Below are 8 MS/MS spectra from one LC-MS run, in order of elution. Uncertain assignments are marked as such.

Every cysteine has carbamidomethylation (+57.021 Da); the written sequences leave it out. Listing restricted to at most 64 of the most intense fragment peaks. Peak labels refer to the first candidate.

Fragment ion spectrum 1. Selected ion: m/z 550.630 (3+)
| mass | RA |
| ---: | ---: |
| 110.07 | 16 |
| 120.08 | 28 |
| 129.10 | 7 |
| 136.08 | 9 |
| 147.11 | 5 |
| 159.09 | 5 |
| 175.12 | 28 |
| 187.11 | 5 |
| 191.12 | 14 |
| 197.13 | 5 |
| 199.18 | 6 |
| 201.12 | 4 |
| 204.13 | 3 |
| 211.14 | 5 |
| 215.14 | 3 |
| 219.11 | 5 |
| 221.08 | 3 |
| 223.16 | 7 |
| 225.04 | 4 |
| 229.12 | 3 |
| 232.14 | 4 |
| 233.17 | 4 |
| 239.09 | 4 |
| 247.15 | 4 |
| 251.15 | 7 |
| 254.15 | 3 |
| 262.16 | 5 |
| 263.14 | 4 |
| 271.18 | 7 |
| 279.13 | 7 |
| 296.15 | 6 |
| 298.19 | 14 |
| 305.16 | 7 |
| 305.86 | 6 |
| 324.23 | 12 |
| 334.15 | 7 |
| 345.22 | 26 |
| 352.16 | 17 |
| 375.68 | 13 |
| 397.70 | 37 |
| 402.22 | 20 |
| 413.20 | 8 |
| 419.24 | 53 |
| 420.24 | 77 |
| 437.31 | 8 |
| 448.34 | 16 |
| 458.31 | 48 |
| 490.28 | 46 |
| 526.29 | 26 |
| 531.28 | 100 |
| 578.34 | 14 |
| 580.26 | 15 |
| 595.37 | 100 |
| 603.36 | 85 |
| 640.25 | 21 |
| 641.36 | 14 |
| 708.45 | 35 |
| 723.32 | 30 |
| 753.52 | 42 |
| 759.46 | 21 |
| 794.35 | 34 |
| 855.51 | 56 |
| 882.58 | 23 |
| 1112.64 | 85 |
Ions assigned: 175.12 y1 | 232.14 y2 | 345.22 y3 | 458.31 y4 | 595.37 y5 | 298.19 y5(2+) | 708.45 y6 | 855.51 y7 | 352.16 b3 | 723.32 b6 | 794.35 b7 | 578.34 y5-NH3 | 334.15 b3-H2O | 187.11 a2 | 110.07 immonium H | 120.08 immonium F | 159.09 immonium W
Top candidate: DVHWANAFLHIIGR at M+1, probability 0.99
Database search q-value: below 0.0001

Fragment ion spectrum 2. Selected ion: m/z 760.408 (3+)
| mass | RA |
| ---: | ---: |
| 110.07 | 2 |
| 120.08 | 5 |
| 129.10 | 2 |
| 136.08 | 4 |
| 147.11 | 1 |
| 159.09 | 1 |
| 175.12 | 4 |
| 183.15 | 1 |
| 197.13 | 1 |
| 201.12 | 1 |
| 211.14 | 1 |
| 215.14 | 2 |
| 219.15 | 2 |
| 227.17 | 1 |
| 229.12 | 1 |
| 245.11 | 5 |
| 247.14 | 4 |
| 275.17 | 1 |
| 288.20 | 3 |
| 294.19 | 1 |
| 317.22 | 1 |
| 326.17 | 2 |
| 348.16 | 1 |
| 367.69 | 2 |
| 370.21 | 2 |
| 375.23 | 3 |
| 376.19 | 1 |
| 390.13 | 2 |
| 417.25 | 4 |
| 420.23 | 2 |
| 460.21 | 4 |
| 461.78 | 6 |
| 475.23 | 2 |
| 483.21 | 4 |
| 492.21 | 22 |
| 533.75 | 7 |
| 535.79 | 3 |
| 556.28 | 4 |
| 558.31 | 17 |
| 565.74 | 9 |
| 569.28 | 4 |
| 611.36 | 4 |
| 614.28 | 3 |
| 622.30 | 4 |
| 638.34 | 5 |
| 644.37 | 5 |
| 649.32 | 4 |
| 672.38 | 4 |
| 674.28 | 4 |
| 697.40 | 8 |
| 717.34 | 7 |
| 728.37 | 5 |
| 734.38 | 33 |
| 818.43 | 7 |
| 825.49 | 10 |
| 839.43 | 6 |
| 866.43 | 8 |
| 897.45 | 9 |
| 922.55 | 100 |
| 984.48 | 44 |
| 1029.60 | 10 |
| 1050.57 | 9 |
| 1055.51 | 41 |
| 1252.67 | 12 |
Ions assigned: 175.12 y1 | 288.20 y2 | 611.36 y5 | 825.49 y7 | 922.55 y8 | 461.78 y8(2+) | 492.21 b8(2+) | 565.74 b9(2+) | 483.21 b8-H2O(2+) | 110.07 immonium H | 120.08 immonium F
Top candidate: M(ox)PTEEIHEFLLPTLVSHLR at M+1, probability 0.60

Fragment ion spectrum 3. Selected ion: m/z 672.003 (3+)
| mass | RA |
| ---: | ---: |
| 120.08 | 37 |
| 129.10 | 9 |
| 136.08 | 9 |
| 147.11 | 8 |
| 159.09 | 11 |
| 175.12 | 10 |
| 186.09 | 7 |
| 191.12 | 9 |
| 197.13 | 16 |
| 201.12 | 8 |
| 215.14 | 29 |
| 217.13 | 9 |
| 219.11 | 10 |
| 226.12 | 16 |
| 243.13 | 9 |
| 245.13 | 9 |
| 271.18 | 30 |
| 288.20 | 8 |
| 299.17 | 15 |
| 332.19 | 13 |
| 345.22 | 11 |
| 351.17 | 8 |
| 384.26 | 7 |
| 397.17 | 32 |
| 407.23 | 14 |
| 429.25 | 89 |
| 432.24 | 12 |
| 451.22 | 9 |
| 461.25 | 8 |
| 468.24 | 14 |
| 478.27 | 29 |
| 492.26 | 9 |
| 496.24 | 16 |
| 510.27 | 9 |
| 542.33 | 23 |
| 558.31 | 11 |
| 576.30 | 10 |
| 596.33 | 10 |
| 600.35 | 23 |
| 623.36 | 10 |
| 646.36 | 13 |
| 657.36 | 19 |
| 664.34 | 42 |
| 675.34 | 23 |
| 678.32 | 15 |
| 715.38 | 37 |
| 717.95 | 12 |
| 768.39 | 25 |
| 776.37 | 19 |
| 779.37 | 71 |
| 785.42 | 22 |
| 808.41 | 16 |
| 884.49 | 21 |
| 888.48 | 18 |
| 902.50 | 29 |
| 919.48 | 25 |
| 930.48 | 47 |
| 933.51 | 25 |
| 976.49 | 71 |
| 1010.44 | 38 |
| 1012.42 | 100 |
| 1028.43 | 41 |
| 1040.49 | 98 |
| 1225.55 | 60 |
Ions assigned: 147.11 y1 | 407.23 y3 | 478.27 y4 | 664.34 y5 | 779.37 y6 | 1040.49 y9 | 1225.55 y11 | 186.09 b3 | 299.17 b4 | 129.10 y1-H2O | 461.25 y4-NH3 | 600.35 y5-CH4SO | 976.49 y9-CH4SO | 678.32 y12-NH3(2+) | 623.36 b8-H2O | 271.18 a4 | 120.08 immonium F | 159.09 immonium W
Top candidate: AGGIIGTAFGQGGFDWAM(ox)LK at M+1, probability 0.90
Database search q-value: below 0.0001
Protein's organism: Toxoplasma gondii

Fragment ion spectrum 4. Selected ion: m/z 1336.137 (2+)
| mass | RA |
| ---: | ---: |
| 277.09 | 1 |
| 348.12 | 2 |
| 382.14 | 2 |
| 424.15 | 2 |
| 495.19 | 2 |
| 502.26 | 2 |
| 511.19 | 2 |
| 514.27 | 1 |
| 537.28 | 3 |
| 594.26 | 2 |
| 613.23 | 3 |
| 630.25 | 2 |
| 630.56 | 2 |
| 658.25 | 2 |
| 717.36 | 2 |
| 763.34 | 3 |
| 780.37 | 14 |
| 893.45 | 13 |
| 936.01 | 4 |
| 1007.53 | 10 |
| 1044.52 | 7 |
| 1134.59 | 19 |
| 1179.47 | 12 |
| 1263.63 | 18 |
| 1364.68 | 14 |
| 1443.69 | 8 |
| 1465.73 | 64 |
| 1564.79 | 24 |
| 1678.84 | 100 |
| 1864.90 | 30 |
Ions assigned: 537.28 y4 | 780.37 y6 | 893.45 y7 | 1134.59 y9 | 1263.63 y10 | 1364.68 y11 | 1465.73 y12 | 1564.79 y13 | 1678.84 y14 | 382.14 b3 | 511.19 b4 | 658.25 b5 | 763.34 y6-NH3 | 594.26 b5-CH4SO | 277.09 int(M(ox)E) | 348.12 int(AM(ox)E) | 424.15 int(M(ox)EF) | 495.19 int(AM(ox)EF)
Top candidate: YAM(ox)EFFSVNVTTEQLLNESQFR at M+2, probability 0.99
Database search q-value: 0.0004

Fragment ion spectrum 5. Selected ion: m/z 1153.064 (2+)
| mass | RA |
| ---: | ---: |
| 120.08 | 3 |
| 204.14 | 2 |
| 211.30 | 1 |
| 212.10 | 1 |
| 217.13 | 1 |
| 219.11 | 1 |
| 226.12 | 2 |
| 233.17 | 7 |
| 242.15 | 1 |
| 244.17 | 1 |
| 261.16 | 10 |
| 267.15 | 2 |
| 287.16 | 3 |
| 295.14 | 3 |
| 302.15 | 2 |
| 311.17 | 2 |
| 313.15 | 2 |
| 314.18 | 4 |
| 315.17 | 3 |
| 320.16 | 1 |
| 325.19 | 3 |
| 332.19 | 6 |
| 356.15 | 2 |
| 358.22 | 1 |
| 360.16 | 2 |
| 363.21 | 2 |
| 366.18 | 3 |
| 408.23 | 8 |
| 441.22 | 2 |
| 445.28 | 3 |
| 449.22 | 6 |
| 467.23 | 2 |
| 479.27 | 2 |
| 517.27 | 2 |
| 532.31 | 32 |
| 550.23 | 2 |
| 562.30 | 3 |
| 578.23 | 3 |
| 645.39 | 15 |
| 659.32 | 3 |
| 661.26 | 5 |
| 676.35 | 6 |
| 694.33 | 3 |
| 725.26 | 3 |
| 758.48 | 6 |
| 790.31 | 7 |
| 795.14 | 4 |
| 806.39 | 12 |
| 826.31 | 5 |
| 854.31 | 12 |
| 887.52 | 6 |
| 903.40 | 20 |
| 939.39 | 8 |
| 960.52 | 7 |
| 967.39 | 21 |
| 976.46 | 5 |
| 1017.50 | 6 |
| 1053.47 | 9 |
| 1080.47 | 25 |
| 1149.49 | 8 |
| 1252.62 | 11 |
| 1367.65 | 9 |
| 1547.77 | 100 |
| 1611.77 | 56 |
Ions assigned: 204.14 y2 | 332.19 y3 | 445.28 y4 | 532.31 y5 | 645.39 y6 | 758.48 y7 | 887.52 y8 | 1252.62 y10 | 1367.65 y11 | 1611.77 y13 | 806.39 y13(2+) | 261.16 b2 | 408.23 b3 | 479.27 b4 | 314.18 y3-H2O | 315.17 y3-NH3 | 562.30 b5-H2O | 676.35 b6-H2O | 233.17 a2 | 302.15 int(FAT-H2O) | 313.15 int(TNP) | 320.16 int(FAT) | 360.16 int(PFD) | 366.18 int(FFA) | 467.23 int(FFAT) | 578.23 int(PFDW(diox)) | 725.26 int(PFDW(diox)M(ox)) | 854.31 int(PFDW(diox)M(ox)E) | 120.08 immonium F
Top candidate: IFFATNPFDW(diox)M(ox)ELISLQGK, probability 0.90
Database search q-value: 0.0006
Protein's organism: Toxoplasma gondii

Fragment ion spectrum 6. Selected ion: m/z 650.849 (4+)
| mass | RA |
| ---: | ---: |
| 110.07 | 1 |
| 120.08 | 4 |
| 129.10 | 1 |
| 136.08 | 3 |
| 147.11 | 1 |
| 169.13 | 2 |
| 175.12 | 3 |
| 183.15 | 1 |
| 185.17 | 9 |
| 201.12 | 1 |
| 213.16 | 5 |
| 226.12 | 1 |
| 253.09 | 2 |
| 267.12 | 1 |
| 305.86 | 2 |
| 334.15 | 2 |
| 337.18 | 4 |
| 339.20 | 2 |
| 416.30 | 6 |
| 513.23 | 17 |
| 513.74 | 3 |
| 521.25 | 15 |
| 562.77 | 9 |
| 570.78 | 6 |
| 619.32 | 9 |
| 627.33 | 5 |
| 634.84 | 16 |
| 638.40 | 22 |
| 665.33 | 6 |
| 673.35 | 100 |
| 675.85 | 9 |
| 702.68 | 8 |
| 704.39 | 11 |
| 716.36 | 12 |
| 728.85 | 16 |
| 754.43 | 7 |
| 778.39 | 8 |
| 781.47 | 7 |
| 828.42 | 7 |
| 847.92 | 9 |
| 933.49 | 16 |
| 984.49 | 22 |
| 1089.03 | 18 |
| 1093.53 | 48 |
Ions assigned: 175.12 y1 | 673.35 y5 | 337.18 y5(2+) | 933.49 y7 | 1093.53 y8 | 728.85 y11(2+) | 778.39 y12(2+) | 984.49 y16(2+) | 213.16 b2 | 754.43 b14(2+) | 185.17 a2 | 201.12 int(VT) | 226.12 int(PQ) | 253.09 int(HD) | 339.20 int(IPQ) | 110.07 immonium H | 120.08 immonium F
Top candidate: LVVIAHDVTPVELVCFIPQLCR and a sodium ion in place of a proton (+21.982 Da), position not fixed by the fragments, probability 0.40

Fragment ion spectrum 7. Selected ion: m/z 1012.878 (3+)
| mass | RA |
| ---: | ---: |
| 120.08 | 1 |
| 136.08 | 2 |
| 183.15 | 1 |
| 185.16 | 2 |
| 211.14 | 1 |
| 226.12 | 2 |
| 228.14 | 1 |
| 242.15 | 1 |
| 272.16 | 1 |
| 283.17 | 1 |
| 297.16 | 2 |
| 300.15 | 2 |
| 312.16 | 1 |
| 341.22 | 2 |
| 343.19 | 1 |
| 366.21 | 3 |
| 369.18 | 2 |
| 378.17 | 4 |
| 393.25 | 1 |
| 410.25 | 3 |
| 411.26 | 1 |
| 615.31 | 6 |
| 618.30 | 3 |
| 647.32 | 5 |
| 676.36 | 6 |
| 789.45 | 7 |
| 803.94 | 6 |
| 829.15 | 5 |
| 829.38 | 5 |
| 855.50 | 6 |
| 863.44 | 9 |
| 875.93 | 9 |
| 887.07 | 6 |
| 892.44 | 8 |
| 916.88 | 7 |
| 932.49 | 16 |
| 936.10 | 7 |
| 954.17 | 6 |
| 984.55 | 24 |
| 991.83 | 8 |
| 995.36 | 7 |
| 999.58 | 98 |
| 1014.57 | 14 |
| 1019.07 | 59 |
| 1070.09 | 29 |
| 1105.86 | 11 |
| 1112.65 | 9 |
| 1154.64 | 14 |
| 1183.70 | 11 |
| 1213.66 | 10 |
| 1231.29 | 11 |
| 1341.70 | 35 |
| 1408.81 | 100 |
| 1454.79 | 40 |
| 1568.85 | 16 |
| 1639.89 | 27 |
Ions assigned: 676.36 y6 | 789.45 y7 | 999.58 y9 | 1183.70 y11 | 1408.81 y13 | 378.17 b3 | 297.16 int(PQA) | 411.26 int(LPLS) | 120.08 immonium F | 136.08 immonium Y
Top candidate: VDYLPLSLYCQFQPQALPLLTLSEAR at M+1, probability 0.70

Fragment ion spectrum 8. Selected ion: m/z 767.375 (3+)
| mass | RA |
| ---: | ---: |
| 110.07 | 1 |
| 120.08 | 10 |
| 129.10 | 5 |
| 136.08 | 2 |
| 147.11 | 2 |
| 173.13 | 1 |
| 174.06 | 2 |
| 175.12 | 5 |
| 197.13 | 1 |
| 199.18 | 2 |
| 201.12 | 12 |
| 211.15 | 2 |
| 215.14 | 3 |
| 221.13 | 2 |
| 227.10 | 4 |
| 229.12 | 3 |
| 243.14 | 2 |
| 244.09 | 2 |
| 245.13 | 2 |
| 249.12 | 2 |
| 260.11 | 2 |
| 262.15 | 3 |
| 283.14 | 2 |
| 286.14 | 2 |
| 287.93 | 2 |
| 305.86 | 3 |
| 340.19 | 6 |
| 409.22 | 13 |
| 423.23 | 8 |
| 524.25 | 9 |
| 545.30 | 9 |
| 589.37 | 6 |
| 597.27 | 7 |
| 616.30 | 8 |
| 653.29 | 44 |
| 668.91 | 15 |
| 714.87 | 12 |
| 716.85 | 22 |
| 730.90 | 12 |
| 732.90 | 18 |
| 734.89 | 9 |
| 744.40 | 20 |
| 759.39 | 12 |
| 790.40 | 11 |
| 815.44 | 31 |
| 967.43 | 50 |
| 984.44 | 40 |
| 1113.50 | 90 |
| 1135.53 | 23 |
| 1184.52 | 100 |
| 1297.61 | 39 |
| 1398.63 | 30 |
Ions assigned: 175.12 y1 | 262.15 y2 | 409.22 y3 | 524.25 y4 | 653.29 y5 | 984.44 y7 | 1113.50 y8 | 1184.52 y9 | 1297.61 y10 | 1398.63 y11 | 245.13 y2-NH3 | 967.43 y7-NH3 | 129.10 a2 | 197.13 int(LT-H2O) | 215.14 int(LT) | 221.13 int(FT-CO) | 227.10 int(PE) | 243.14 int(EL) | 249.12 int(FT) | 340.19 int(PEL) | 120.08 immonium F
Top candidate: GVFTSAPELTLAEW(diox)IEDFSR, probability 0.85
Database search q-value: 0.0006

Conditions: Organisms in this study: Homo sapiens and Toxoplasma gondii RH. Recorded for this sample: strain: RH AP2XII-1 mAID / AP2XI-2 mAID; material: infected human foreskin fibroblast cells; genotype: AP2XII-1 and AP2XI-2 conditional double knockdown (auxin-inducible degron); treatment: indole-3-acetic acid (AP2 depletion); time: 48 h; medium: DMEM with 10% fetal bovine serum. Digestion protease: trypsin. The peptides were measured on Q Exactive HF.